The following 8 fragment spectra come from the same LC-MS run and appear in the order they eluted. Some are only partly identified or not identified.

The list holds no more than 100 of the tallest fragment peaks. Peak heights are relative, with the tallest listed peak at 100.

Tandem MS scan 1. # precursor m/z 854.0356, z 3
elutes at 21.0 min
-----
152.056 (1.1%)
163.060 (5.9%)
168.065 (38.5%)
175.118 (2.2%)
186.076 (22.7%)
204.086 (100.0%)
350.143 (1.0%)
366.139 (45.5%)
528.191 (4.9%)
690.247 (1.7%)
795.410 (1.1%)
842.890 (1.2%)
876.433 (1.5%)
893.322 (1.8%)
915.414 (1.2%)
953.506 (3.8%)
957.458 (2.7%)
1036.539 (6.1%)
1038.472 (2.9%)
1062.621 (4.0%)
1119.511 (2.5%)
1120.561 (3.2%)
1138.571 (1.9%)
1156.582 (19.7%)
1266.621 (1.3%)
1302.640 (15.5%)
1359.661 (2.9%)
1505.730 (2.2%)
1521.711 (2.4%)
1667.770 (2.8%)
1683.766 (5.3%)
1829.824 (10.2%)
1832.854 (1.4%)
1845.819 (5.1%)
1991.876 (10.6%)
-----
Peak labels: no assignments
Sequence: no confident match
Neutral mass: 2559.085 Da

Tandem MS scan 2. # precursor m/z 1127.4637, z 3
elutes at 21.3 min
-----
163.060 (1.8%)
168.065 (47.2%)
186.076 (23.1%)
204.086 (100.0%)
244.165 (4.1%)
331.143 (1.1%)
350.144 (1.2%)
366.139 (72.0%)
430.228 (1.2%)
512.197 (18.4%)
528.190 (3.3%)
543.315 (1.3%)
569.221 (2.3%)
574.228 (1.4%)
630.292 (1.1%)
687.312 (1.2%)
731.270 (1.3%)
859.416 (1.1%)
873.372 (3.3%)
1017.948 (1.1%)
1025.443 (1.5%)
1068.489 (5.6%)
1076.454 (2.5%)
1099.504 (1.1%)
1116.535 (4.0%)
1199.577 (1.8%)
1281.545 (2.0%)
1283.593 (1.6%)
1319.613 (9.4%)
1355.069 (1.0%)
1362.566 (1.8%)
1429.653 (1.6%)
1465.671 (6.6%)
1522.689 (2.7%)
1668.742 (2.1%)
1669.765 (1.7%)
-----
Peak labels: y2 = 244.165, y4 = 430.228, y5 = 543.315, b5 = 574.228, b6 = 687.312, b8 = 873.372, oxonium HexNAc-2H2O = 168.065, oxonium HexNAc-H2O = 186.076, oxonium HexNAc = 204.086, oxonium HexHexNAc = 366.139, oxonium HexHexNAcFuc = 512.197, oxonium Hex2HexNAc = 528.190, Y0 = 1116.535, Y1 = 1319.613, Y1+Fuc = 1465.671, Y2 = 1522.689, Y2+Fuc = 1668.742, internal C[+57.0215]GI = 331.143
Sequence: NEC[+57.0215]GILADPK, glycosylated (about 2264 Da of glycan, composition uncertain), probable
Neutral mass: 3379.369 Da

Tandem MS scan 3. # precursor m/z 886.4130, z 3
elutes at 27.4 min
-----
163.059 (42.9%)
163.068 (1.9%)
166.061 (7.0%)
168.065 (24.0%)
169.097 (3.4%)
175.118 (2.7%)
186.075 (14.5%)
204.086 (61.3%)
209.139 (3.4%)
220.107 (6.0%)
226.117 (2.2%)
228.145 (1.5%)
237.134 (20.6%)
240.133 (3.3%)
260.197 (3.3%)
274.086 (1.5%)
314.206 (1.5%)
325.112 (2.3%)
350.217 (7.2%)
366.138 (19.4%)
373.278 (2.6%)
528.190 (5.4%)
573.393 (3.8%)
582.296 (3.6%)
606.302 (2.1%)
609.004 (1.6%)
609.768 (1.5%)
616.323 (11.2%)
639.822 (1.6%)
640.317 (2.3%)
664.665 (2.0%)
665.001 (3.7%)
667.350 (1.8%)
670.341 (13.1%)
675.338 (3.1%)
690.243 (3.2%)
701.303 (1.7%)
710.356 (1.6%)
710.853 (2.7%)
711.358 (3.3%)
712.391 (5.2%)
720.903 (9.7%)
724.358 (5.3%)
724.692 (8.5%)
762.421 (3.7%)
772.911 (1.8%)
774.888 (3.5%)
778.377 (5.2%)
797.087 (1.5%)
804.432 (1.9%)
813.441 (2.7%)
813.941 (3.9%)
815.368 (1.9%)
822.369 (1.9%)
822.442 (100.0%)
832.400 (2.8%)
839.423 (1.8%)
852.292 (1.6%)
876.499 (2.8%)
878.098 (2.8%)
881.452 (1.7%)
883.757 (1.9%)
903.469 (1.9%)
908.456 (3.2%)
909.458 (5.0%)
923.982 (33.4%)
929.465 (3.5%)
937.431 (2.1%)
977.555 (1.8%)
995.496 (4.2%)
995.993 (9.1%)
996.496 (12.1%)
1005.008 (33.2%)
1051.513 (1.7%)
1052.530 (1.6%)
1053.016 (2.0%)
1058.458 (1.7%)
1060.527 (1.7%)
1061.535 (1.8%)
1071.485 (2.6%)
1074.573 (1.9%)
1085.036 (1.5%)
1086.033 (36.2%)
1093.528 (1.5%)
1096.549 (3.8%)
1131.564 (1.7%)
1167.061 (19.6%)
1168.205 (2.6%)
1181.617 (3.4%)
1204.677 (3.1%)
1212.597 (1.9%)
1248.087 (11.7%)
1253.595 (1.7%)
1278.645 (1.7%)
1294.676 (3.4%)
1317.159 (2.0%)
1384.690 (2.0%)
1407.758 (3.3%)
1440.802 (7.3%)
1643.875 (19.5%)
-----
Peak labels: y2 = 260.197, y3 = 373.278, y5 = 573.393, y8 = 876.499, y9 = 977.555, y11 = 1204.677, b2 = 237.134, b3 = 350.217, b11 = 1181.617, b12 = 1294.676, y10-NH3 = 1074.573, b9-H2O = 937.431, b10-NH3 = 1051.513, b11-H2O^2+ = 582.296, a2 = 209.139, oxonium HexNAc-2H2O = 168.065, oxonium HexNAc-H2O = 186.075, oxonium HexNAc = 204.086, oxonium HexHexNAc = 366.138, oxonium Hex2HexNAc = 528.190, Y2^3+ = 616.323, Y3^3+ = 670.341, Y0^2+ = 720.903, Y4^3+ = 724.358, Y5^3+ = 778.377, Y1^2+ = 822.442, Y2^2+ = 923.982, Y3^2+ = 1005.008, Y4^2+ = 1086.033, Y5^2+ = 1167.061, Y0 = 1440.802, Y1 = 1643.875, internal SIL = 314.206, Y4^3+ iso1 = 724.692
Sequence: VHIN[+1216.4229]TTSDSILLK, probable
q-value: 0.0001 | Neutral mass: 2656.217 Da | Order not fixed by the main ion series: V1-H2, T6-D8, S9-I10

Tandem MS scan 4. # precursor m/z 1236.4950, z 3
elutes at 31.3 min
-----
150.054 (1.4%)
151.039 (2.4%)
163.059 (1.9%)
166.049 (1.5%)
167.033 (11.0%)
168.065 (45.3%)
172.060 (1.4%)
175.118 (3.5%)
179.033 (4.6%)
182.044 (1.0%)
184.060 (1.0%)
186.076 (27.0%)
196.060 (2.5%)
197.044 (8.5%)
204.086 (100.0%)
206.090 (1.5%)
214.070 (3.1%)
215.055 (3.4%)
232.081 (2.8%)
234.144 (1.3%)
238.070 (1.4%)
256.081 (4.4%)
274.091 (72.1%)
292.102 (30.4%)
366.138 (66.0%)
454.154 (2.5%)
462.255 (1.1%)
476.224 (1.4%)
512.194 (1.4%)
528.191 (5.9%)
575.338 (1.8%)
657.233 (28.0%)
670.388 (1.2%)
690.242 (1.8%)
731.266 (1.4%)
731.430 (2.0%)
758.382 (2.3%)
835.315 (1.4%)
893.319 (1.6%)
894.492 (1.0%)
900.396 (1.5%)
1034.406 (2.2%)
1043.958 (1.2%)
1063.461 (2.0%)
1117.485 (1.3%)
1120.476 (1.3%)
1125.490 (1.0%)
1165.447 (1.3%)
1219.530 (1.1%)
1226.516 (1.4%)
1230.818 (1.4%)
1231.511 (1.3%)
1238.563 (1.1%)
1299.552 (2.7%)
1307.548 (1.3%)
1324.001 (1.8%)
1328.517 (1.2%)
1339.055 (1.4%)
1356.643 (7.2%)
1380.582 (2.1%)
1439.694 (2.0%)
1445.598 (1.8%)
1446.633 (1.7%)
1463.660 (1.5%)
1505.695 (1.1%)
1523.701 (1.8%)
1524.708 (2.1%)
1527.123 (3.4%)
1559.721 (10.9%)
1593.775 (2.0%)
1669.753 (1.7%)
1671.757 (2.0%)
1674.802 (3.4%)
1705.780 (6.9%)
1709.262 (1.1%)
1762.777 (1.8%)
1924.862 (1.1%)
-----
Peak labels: y2 = 234.144, y4 = 462.255, y5 = 575.338, y7 = 731.430, y8 = 894.492, oxonium HexNAc-2H2O = 168.065, oxonium HexNAc-H2O = 186.076, oxonium HexNAc = 204.086, oxonium NeuAc-H2O = 274.091, oxonium NeuAc = 292.102, oxonium HexHexNAc = 366.138, oxonium HexHexNAcFuc = 512.194, oxonium Hex2HexNAc = 528.191, oxonium HexHexNAcNeuAc = 657.233, Y4^2+ = 1043.958, Y0 = 1356.643, Y1 = 1559.721, Y1+Fuc = 1705.780, Y3 = 1924.862
Sequence: N[+2350.8304]C[+57.0215]TSYGVLDISK, probable
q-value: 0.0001 | Neutral mass: 3706.463 Da | Order not fixed by the main ion series: N1-S4, G6-V7, D9-I10, S11-K12

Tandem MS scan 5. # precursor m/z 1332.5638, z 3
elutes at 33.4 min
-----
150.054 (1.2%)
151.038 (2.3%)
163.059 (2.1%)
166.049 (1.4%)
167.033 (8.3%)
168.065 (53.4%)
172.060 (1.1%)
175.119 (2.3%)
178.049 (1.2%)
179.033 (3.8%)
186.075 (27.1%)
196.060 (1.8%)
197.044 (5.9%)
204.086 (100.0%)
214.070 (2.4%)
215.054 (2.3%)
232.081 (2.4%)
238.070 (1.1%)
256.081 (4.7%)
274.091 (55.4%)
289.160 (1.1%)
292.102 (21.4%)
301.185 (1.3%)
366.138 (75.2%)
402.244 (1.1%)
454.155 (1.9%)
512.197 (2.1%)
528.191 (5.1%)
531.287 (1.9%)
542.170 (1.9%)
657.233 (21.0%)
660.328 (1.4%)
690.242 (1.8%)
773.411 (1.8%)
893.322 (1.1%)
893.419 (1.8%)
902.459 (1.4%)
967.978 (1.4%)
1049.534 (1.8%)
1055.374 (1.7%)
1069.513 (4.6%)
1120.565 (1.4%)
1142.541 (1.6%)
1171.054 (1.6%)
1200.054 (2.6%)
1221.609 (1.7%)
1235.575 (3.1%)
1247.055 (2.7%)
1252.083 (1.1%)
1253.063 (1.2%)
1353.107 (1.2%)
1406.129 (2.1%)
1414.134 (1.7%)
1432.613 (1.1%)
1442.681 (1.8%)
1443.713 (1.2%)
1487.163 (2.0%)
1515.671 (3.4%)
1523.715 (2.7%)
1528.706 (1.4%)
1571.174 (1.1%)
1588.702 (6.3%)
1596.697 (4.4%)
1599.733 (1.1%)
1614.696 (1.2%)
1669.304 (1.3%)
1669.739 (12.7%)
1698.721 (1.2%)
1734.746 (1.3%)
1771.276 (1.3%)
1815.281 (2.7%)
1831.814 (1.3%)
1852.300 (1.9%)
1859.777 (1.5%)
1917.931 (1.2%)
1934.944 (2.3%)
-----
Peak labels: y1 = 175.119, y2 = 289.160, y3 = 402.244, y4 = 531.287, y5 = 660.328, y6 = 773.411, y7 = 902.459, y8 = 1049.534, y9 = 1120.565, y10 = 1221.609, b14-H2O = 1515.671, oxonium HexNAc-2H2O = 168.065, oxonium HexNAc-H2O = 186.075, oxonium HexNAc = 204.086, oxonium NeuAc-H2O = 274.091, oxonium NeuAc = 292.102, oxonium HexHexNAc = 366.138, oxonium HexHexNAcFuc = 512.197, oxonium Hex2HexNAc = 528.191, oxonium HexHexNAcNeuAc = 657.233, Y0^2+ = 967.978, Y1^2+ = 1069.513, Y1+Fuc^2+ = 1142.541, Y2^2+ = 1171.054, Y3^2+ = 1252.083, Y5^2+ = 1414.134, Y0 = 1934.944
Sequence: TLAGEN[+2059.7349]QTAFEIEELNR with an M+1 precursor, probable
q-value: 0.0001 | Neutral mass: 3994.670 Da (M+1 peak) | Order not fixed by the main ion series: T1-Q7

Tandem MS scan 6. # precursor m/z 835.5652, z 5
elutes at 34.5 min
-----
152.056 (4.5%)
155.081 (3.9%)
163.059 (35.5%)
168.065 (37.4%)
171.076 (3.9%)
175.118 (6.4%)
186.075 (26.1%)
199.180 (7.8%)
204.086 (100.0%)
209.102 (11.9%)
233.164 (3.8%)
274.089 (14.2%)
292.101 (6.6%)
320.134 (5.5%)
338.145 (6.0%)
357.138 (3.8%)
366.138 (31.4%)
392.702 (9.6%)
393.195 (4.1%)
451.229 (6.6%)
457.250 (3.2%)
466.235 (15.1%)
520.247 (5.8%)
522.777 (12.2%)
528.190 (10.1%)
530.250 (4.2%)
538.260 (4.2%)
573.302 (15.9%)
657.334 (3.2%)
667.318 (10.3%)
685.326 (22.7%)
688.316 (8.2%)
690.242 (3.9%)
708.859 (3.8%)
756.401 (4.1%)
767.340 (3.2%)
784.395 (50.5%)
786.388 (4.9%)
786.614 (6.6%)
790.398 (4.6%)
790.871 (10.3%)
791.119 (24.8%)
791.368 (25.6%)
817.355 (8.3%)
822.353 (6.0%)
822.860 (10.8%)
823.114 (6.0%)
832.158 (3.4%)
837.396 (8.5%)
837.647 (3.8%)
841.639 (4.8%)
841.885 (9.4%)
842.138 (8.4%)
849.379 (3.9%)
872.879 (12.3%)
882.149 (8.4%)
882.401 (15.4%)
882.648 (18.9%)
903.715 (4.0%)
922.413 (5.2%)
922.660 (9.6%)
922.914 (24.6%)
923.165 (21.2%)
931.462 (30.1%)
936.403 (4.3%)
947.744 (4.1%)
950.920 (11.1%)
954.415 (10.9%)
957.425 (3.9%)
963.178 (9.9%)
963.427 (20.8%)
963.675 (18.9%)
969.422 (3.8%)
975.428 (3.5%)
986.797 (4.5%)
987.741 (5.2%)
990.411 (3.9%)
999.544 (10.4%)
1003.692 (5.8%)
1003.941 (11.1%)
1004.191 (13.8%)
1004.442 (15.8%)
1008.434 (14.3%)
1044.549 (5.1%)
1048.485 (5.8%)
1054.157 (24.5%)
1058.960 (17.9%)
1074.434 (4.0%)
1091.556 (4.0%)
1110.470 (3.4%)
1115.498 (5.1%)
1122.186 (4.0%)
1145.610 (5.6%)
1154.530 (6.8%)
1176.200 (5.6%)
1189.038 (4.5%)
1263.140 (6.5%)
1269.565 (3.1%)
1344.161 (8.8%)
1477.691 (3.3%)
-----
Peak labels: y1 = 175.118, y3 = 393.195, y4 = 530.250, y6 = 688.316, y7 = 817.355, y8 = 954.415, y10 = 1154.530, y11 = 1269.565, y16^2+ = 849.379, y18^2+ = 957.425, b2 = 209.102, b3 = 338.145, b4 = 451.229, b5 = 538.260, b6 = 685.326, b7 = 784.395, b7^2+ = 392.702, b8 = 931.462, b8^2+ = 466.235, b9 = 1044.549, b9^2+ = 522.777, b10^2+ = 573.302, b13^2+ = 708.859, y8-H2O = 936.403, b3-H2O = 320.134, b5-H2O = 520.247, b6-H2O = 667.318, a6 = 657.334, a7 = 756.401, oxonium HexNAc-2H2O = 168.065, oxonium HexNAc-H2O = 186.075, oxonium HexNAc = 204.086, oxonium HexHexNAc = 366.138, oxonium Hex2HexNAc = 528.190, Y1^4+ = 790.871, Y2^4+ = 841.639, Y3^4+ = 882.149, Y4^4+ = 922.660, Y5^4+ = 963.178, Y1^3+ = 1054.157, Y1^4+ iso1 = 791.119, Y1^4+ iso2 = 791.368, Y2^4+ iso1 = 841.885, Y2^4+ iso2 = 842.138, Y3^4+ iso1 = 882.401, Y3^4+ iso2 = 882.648, Y4^4+ iso1 = 922.914, Y4^4+ iso2 = 923.165, Y5^4+ iso1 = 963.427, Y5^4+ iso2 = 963.675
Sequence: HAELSFVFLTDGVTGNDSLHESAHSMR carrying about 1216 Da of N-glycan of unsettled composition, probable
Neutral mass: 4172.790 Da

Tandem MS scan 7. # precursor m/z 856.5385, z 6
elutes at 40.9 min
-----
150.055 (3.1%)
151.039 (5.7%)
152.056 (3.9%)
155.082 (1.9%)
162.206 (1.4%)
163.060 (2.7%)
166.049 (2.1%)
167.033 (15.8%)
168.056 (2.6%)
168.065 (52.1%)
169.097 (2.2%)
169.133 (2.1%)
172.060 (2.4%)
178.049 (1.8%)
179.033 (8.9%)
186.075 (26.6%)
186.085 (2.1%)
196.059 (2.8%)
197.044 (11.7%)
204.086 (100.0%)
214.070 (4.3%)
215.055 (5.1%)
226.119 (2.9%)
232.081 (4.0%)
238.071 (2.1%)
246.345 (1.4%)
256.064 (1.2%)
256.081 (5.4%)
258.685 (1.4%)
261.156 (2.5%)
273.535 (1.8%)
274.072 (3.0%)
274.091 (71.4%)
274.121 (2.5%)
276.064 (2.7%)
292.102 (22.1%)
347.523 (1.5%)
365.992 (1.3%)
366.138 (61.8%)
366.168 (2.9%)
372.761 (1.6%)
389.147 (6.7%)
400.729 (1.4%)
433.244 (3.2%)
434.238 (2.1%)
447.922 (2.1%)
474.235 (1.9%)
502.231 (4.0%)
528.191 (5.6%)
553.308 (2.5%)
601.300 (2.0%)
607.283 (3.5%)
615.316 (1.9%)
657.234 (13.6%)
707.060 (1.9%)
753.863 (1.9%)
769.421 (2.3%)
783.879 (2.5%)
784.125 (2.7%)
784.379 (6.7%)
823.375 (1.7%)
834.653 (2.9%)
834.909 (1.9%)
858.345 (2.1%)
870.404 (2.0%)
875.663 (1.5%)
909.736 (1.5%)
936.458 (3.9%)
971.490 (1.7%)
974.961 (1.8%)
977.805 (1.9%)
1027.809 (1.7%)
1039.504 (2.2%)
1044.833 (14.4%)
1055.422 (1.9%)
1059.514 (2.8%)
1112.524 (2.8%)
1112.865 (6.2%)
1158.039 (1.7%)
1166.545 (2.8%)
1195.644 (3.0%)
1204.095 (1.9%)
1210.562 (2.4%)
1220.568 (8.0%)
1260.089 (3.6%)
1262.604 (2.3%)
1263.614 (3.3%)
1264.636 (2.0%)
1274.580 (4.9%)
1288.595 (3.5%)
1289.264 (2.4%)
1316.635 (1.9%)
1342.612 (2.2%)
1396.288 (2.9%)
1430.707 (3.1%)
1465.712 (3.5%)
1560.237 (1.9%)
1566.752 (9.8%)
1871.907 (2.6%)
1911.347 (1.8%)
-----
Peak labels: y2 = 261.156, y5 = 607.283, y9 = 1059.514, y20^2+ = 1158.039, b2 = 274.121, b3 = 389.147, b4 = 502.231, b5 = 615.316, b18-H2O^2+ = 1039.504, b21-NH3^2+ = 1204.095, a4 = 474.235, oxonium HexNAc-2H2O = 168.065, oxonium HexNAc-H2O = 186.075, oxonium HexNAc = 204.086, oxonium NeuAc-H2O = 274.091, oxonium NeuAc = 292.102, oxonium HexHexNAc = 366.138, oxonium Hex2HexNAc = 528.191, oxonium HexHexNAcNeuAc = 657.234, Y1^4+ = 783.879, Y2^4+ = 834.653, Y1^3+ = 1044.833, Y2^3+ = 1112.524, Y3^3+ = 1166.545, Y4^3+ = 1220.568, Y5^3+ = 1274.580, Y1^2+ = 1566.752, Y5^2+ = 1911.347, internal AP = 169.097, internal AN = 186.085, internal PQ = 226.119, internal C[+57.0215]D = 276.064, Y1^4+ iso1 = 784.125, Y1^4+ iso2 = 784.379, Y2^4+ iso1 = 834.909, Y2^3+ iso1 = 1112.865
Sequence: IC[+57.0215]DLLVANNHFAHFFAPQN[+2204.7724]LTNMNK, probable
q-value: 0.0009 | Neutral mass: 5133.187 Da | Order not fixed by the main ion series: I1-C2, V6-A16, P17-L20, T21-M23, N24-K25

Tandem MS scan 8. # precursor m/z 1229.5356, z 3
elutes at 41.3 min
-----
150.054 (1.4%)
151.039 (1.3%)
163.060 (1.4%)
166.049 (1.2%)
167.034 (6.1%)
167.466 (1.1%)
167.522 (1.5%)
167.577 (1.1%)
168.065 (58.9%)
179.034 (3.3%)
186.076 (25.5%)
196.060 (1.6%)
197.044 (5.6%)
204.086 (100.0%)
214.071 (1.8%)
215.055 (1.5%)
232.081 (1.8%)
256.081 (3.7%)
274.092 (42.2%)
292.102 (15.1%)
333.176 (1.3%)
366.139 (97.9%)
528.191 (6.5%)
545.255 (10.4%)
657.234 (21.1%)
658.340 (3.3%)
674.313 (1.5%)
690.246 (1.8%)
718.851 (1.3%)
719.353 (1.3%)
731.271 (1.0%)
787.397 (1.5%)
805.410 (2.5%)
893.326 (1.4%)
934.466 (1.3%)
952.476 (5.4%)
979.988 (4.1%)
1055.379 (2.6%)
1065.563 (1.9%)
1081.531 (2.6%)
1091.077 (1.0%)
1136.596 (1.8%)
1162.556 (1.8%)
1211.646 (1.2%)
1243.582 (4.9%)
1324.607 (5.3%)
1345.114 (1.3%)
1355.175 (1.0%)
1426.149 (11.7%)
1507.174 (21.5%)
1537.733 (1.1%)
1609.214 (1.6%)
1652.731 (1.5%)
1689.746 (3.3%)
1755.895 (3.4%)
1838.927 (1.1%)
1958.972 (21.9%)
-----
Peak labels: y3 = 333.176, y5 = 545.255, y6 = 658.340, y7 = 805.410, y8 = 952.476, y9 = 1065.563, y10 = 1136.596, b11 = 1211.646, b7-NH3 = 674.313, b8-NH3 = 787.397, b9-NH3 = 934.466, b10-NH3 = 1081.531, oxonium HexNAc-2H2O = 168.065, oxonium HexNAc-H2O = 186.076, oxonium HexNAc = 204.086, oxonium HexHexNAc = 366.139, oxonium Hex2HexNAc = 528.191, Y1^2+ = 979.988, Y3^2+ = 1162.556, Y4^2+ = 1243.582, Y5^2+ = 1324.607, Y0 = 1755.895, Y1 = 1958.972
Sequence: YLGNATAIFFLPDEGK, glycosylated (about 1931 Da of glycan, composition uncertain), probable
Neutral mass: 3685.585 Da

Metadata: The digestion used trypsin. Fragmentation method: HCD.